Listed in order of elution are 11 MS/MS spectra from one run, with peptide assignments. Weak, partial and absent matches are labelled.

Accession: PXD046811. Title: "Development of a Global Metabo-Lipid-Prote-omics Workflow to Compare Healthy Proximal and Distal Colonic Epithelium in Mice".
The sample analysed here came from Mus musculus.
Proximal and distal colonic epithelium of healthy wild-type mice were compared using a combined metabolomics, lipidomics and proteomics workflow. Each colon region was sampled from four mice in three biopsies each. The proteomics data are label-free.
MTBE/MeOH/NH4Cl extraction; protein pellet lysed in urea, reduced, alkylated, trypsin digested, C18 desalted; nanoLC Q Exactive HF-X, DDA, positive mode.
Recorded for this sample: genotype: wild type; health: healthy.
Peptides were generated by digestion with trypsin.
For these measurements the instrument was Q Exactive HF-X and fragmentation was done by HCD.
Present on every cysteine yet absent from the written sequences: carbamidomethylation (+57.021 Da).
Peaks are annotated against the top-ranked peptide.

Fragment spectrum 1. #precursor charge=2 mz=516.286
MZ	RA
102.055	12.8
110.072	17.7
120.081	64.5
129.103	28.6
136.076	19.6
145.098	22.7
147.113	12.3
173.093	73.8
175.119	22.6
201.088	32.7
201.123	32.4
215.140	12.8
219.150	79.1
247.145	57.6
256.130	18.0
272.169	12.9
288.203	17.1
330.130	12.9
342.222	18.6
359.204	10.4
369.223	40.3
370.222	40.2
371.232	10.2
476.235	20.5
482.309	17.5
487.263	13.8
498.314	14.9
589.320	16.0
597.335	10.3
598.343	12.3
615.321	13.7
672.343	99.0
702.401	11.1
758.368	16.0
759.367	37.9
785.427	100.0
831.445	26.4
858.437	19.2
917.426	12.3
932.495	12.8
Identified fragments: [(120.081, "imm F"), (175.119, "y1"), (219.150, "a2"), (247.145, "b2"), (272.169, "y2"), (342.222, "b3-18"), (359.204, "y3"), (487.263, "y4"), (615.321, "y5"), (672.343, "y6"), (785.427, "y7"), (932.495, "y8")]
Best candidate: VFLGQQSPR, 0.99
Bond coverage: 8 of 8
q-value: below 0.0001
Species: Mus musculus
Stretches of unproven order: none

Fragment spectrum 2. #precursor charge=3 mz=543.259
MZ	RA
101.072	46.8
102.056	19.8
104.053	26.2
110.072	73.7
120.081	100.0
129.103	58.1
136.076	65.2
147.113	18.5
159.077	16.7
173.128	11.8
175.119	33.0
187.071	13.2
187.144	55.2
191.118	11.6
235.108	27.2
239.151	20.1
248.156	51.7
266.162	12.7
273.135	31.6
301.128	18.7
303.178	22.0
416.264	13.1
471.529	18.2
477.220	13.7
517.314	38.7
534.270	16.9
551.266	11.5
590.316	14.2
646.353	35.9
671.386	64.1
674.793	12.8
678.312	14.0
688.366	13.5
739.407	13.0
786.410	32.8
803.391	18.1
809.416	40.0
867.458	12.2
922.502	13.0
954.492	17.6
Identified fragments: [(102.056, "imm E"), (120.081, "imm F"), (129.103, "y1-18"), (147.113, "y1"), (235.108, "a2"), (678.312, "b6"), (688.366, "y6"), (803.391, "y7")]
Best candidate: DFKEGTFDANNLEK, 0.90
Bond coverage: 4 of 13
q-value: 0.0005
Species: Mus musculus
Stretches of unproven order: D1-T6, A9-E13

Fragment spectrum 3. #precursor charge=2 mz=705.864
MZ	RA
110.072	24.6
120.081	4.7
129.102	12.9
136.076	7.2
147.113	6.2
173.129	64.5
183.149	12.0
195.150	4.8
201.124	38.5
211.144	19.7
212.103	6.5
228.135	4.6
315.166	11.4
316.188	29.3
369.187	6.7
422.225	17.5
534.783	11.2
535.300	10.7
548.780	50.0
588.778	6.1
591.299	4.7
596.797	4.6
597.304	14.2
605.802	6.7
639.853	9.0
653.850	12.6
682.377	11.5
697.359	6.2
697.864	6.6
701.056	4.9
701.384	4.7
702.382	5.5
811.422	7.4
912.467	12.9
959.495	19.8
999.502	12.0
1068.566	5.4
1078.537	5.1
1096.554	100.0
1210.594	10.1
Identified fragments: [(120.081, "imm F"), (129.102, "y1-18"), (147.113, "y1"), (173.129, "a2"), (201.124, "b2"), (212.103, "NP internal"), (228.135, "LN internal"), (315.166, "b3"), (422.225, "y4"), (548.780, "y10^2"), (596.797, "y11-18^2"), (605.802, "y11^2"), (682.377, "y6"), (811.422, "y7"), (912.467, "y8"), (999.502, "y9"), (1078.537, "y10-18"), (1096.554, "y10"), (1210.594, "y11")]
Best candidate: SLNPSTEFISSTK, 0.90
Bond coverage: 8 of 12
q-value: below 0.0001
Species: Mus musculus
Stretches of unproven order: S1-L2, F8-I9, S10-T12

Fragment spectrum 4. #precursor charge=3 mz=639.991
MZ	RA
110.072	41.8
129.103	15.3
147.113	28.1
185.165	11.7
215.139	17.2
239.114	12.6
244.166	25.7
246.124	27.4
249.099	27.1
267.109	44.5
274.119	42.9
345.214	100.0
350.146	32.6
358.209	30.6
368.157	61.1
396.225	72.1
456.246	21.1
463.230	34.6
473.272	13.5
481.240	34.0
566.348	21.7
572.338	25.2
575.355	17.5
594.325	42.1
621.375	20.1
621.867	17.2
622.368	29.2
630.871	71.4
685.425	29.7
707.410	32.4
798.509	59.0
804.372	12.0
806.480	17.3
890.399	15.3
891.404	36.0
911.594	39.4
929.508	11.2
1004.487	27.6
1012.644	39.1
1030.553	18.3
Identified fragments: [(110.072, "imm H"), (129.103, "y1-18"), (147.113, "y1"), (456.246, "y9-18^2"), (929.508, "y9"), (1030.553, "y10")]
Best candidate: CNQCVIITSSSHLLGTK, 0.60 or ITFDAFPGEPDKELNPK, 0.05 or something unlisted, 0.35
The evidence is split between these peptides.

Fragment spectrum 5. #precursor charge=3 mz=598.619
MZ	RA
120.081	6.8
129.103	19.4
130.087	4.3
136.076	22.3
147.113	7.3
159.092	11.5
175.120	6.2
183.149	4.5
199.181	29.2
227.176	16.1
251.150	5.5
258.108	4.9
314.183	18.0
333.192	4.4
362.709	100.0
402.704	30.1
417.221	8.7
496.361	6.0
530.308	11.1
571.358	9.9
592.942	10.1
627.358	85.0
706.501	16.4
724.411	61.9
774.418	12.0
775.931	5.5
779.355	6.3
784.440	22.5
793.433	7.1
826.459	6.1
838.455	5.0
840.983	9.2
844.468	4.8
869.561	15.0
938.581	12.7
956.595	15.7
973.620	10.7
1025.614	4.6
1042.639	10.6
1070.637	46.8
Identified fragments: [(129.103, "y1-18"), (130.087, "y1-17"), (147.113, "y1"), (159.092, "imm W"), (333.192, "y2"), (592.942, "prec-17^3"), (779.355, "y5")]
Best candidate: KEEEKEELMEWWK, 0.90
Bond coverage: 3 of 12
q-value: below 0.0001
Species: Mus musculus
Stretches of unproven order: K1-L8, M9-W11
Further peaks fit a co-eluting peptide: ILIRPLYSNPPLNGAR [z=3] - y1 175.120, b2 227.176, y4 417.221, b4 496.361, y5 530.308, y6 627.358, b6 706.501, y7 724.411, y8 838.455, b7 869.561, b8 956.595, b9 1070.637

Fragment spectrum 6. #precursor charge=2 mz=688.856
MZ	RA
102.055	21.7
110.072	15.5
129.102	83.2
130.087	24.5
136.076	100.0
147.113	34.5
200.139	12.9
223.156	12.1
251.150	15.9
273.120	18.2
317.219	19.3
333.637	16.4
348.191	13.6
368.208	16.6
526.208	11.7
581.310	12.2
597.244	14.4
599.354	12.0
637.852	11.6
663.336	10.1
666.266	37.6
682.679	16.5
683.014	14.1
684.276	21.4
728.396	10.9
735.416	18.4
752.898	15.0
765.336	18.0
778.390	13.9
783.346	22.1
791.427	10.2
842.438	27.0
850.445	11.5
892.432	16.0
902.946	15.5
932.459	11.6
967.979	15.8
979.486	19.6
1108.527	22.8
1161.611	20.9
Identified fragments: [(129.102, "y1-18"), (130.087, "y1-17"), (147.113, "y1"), (273.120, "b3"), (581.310, "b6-18"), (663.336, "y5-18"), (778.390, "y6"), (892.432, "y7")]
Best candidate: TGNLVNPNSFWK, 0.90
Bond coverage: 4 of 11
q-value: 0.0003
Species: Mus musculus
Stretches of unproven order: T1-N3, L4-V5, P7-W11
Further peaks fit a co-eluting peptide: KAGTQIENIEEDFRDGLK [z=3] - b2 200.139, y3 317.219, b6 599.354, b7 728.396, y6 735.416, b8 842.438, y7 850.445, y8 979.486, y9 1108.527

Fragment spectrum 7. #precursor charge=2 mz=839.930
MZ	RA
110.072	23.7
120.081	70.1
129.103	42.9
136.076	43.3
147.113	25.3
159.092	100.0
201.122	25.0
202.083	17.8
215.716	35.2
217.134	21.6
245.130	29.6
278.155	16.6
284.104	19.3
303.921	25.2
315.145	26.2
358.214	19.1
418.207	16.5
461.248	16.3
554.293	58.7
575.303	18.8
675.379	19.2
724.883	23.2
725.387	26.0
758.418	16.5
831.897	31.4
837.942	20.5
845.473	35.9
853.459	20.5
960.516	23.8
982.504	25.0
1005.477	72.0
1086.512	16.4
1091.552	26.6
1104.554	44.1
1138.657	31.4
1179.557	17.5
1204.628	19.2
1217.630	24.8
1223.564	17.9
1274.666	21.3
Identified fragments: [(120.081, "imm F"), (159.092, "imm W"), (315.145, "b3"), (418.207, "y3"), (575.303, "b5"), (758.418, "y7"), (1005.477, "y9"), (1104.554, "y10"), (1217.630, "y11")]
Best candidate: GAWFLVCSGALVNER, 0.90
Bond coverage: 6 of 14
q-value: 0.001
Species: Mus musculus
Stretches of unproven order: G1-W3, C7-S8, G9-V12, N13-R15

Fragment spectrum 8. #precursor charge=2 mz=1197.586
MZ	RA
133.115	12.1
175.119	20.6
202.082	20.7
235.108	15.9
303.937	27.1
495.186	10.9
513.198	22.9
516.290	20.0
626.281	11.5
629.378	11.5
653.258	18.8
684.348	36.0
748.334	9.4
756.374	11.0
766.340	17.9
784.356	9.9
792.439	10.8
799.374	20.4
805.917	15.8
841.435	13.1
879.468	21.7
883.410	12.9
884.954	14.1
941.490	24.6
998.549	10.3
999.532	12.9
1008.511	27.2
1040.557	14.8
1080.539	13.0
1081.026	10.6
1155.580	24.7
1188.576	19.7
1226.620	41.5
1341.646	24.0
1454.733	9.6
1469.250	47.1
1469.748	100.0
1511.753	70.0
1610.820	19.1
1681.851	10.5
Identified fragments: [(175.119, "y1"), (235.108, "b2"), (495.186, "b4-18"), (513.198, "b4"), (626.281, "b5"), (684.348, "y5"), (756.374, "y13^2"), (766.340, "b7-18"), (784.356, "b7"), (799.374, "y6"), (805.917, "y14^2"), (841.435, "y15^2"), (883.410, "b8"), (884.954, "y16^2"), (941.490, "y17^2"), (1040.557, "y8"), (1080.539, "y19^2"), (1188.576, "prec-18^2"), (1226.620, "y10"), (1341.646, "y11"), (1454.733, "y12"), (1511.753, "y13"), (1610.820, "y14"), (1681.851, "y15")]
Best candidate: SFYDLSAVGLDGEKIDFNTFR, 0.99
Bond coverage: 13 of 20
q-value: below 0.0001
Species: Mus musculus
Stretches of unproven order: S1-F2, Y3-D4, G12-E13, K14-I15, F17-F20

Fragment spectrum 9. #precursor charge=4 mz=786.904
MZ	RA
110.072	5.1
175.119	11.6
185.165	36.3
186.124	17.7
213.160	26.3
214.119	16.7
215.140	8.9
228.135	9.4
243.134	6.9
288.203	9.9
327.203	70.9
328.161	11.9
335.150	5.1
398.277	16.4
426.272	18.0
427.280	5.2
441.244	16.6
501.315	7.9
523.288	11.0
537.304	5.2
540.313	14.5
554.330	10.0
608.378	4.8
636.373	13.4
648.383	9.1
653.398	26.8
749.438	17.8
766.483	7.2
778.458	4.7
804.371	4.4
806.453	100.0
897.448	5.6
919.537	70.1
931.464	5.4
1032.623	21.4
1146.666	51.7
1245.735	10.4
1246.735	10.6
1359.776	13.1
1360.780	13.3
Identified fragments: [(110.072, "imm H"), (175.119, "y1"), (215.140, "a2"), (243.134, "b2"), (335.150, "y2"), (804.371, "y6"), (897.448, "y24^3")]
Best candidate: EILVGDVGATITDPFKHFVGMLPEKDCR, 0.60 or something unlisted, 0.40
Further peaks fit a co-eluting peptide: VINVNLIGTFNVIR [z=2] - b2 213.160, y2 288.203, b3 327.203, b4 426.272, y4 501.315, b5 540.313, y5 648.383, b6 653.398, b7 766.483, y7 806.453, y8 919.537, y9 1032.623, y10 1146.666, y11 1245.735, y12 1359.776

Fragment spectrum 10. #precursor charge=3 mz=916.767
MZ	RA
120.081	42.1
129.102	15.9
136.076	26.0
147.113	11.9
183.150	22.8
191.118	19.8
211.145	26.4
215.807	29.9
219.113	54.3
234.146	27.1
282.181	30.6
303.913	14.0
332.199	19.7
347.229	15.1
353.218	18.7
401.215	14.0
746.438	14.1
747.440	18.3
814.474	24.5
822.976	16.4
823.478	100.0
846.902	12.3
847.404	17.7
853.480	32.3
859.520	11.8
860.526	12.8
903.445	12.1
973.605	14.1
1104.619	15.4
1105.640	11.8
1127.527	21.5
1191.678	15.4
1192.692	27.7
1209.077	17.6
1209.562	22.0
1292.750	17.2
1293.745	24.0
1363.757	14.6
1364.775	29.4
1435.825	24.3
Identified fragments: [(120.081, "imm F"), (136.076, "imm Y"), (191.118, "a2"), (219.113, "b2"), (332.199, "b3"), (401.215, "y3"), (846.902, "y13^2"), (847.404, "y13^2 iso1"), (853.480, "y7"), (903.445, "y14^2"), (1127.527, "y18^2")]
Best candidate: FAIYGDEFIFYDYNHPLELPER, 0.90
Bond coverage: 7 of 21
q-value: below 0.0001
Species: Mus musculus
Stretches of unproven order: F1-A2, G5-F8, F10-H15, P16-L19, P20-R22

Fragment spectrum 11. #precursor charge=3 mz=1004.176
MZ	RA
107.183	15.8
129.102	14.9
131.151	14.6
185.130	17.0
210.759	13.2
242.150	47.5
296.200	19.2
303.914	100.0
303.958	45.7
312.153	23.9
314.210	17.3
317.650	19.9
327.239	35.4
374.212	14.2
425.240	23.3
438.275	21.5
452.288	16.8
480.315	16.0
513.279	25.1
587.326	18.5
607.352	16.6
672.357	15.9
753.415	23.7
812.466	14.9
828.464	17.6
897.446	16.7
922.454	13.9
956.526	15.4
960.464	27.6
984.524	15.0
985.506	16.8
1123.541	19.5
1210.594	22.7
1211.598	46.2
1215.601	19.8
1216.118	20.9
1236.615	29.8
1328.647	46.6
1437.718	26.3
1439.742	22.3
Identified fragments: [(185.130, "b2"), (242.150, "b3"), (452.288, "b5"), (513.279, "y4-17"), (587.326, "y5"), (828.464, "y7"), (1215.601, "y20^2"), (1328.647, "y22^2")]
Best candidate: LAGLPEDLFCHMDILESLQLQGNQLR, 0.90
Bond coverage: 7 of 25
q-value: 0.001
Species: Mus musculus
Stretches of unproven order: L1-A2, D7-Q19, L20-Q21, G22-R26